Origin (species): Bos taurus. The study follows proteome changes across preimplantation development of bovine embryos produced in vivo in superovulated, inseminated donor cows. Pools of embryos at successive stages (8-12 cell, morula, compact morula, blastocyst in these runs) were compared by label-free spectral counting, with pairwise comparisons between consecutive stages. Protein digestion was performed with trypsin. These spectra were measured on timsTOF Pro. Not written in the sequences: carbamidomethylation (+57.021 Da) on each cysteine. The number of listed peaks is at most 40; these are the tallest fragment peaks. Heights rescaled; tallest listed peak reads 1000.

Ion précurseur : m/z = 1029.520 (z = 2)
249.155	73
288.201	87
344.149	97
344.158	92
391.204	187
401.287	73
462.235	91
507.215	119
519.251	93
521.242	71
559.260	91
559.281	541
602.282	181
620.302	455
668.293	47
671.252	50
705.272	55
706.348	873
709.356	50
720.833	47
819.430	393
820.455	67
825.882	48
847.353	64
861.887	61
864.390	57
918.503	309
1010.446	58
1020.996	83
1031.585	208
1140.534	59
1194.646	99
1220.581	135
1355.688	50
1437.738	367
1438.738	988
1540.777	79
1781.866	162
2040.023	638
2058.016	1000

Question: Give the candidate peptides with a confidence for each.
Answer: YINAGTPM[Oxidation]YLVIFPEGTR
Assignment confidence: firm

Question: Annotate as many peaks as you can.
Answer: a2 (249.155); int(NAGT) (344.158); b4 (462.235); b5 (519.251); int(PM[Oxidation]YL) (521.242); y5 (559.281); b6 (620.302); y6 (706.348); y7 (819.430); b8-NH3 (847.353); b8 (864.390); y8 (918.503); parent-NH3^2+ (1020.996); y9 (1031.585); b10 (1140.534); y10 (1194.646); y12 (1438.738); y16 (1781.866)

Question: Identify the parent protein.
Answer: 1-acylglycerol-3-phosphate O-acyltransferase 5 (AGPAT5, A0A3S5ZPU2), residues 159 to 176.

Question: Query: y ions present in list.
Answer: y5, y6, y7, y8, y9, y10, y12 and y16.